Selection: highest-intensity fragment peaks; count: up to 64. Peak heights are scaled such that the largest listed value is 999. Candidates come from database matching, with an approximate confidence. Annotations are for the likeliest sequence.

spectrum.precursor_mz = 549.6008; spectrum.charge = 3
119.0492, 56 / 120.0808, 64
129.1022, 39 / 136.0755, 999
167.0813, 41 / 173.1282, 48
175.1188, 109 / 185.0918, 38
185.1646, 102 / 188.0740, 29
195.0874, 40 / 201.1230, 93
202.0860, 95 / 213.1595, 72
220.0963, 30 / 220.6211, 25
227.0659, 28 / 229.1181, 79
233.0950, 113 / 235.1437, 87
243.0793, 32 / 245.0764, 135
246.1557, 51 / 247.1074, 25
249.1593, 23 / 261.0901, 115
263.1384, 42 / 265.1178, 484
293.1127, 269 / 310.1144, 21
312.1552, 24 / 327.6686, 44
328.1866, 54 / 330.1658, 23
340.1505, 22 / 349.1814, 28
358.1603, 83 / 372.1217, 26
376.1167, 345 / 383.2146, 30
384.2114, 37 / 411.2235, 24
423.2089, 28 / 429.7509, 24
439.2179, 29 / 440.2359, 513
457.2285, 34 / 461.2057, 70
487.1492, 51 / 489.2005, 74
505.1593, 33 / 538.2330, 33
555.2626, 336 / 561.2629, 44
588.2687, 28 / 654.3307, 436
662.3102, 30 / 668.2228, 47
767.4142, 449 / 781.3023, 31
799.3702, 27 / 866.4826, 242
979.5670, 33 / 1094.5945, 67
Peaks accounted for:
ion	m/z
y1 +R	175.1188
y2 +A	246.1557
y3 +H	383.2146
y4 +G	440.2359
y4++	220.6211
y5 +D	555.2626
y6 +V	654.3307
y6++	327.6686
y7 +I	767.4142
y7++	384.2114
y8 +V	866.4826
y9 +I	979.5670
y10 +D	1094.5945
b2 +YE	293.1127
b5 +MED	668.2228
b6 +I	781.3023
y4-NH3	423.2089
y5-NH3	538.2330
a2	265.1178
int. IV-CO	185.1646
int. GH	195.0874
int. DI-CO	201.1230
int. IV	213.1595
int. ED-H2O	227.0659
int. DI	229.1181
int. EM-CO	233.0950
int. EM-H2O	243.0793
int. ED	245.0764
int. EM	261.0901
int. DGH	310.1144
int. DIV	328.1866
int. EDI-H2O	340.1505
int. EDI	358.1603
int. MED	376.1167
int. EDIV	457.2285
int. MEDI	489.2005
int. EMED	505.1593
Imm-Y	136.0755
Peptide candidates:
- YEMEDIVIVDGHAR 50%
- YEMEDLVIVDGHAR 50%
These differ only by I and L, which have the same mass.
Precursor neutral mass: 1645.781 Da
Probably co-isolated: VYLIDEIHTPDSSR [z=3] - b2 263.1384, y3 349.1814, y5 561.2629, y6 662.3102, y7 799.3702

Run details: The digesting enzyme was trypsin. Instrument: Q Exactive; fragmentation: HCD.